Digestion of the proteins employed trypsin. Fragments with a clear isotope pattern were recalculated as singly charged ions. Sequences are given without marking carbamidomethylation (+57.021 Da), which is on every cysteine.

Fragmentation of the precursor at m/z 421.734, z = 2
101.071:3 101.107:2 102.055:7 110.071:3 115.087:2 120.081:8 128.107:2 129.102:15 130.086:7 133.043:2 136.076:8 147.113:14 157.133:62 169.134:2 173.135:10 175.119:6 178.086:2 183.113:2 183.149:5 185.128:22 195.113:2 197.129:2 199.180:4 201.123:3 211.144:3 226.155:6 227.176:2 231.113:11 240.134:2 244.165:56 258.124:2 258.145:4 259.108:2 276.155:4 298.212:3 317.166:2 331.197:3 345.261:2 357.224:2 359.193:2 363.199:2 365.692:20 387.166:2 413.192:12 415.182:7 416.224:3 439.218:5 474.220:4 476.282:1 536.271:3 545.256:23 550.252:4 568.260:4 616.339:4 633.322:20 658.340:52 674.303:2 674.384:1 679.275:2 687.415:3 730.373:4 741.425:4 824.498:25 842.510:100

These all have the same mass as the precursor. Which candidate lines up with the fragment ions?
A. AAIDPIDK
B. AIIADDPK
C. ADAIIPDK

Result: B, AIIADDPK.

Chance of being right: 99%
Peak labels: 147.113 is y1, 244.165 is y2, 359.193 is y3, 474.220 is y4, 545.256 is y5, 658.340 is y6, 185.128 is b2, 298.212 is b3, 129.102 is y1-H2O, 130.086 is y1-NH3, 226.155 is y2-H2O, 157.133 is a2, 199.180 is int II-CO, 227.176 is int II, 415.182 is int IADD, 101.107 is immonium K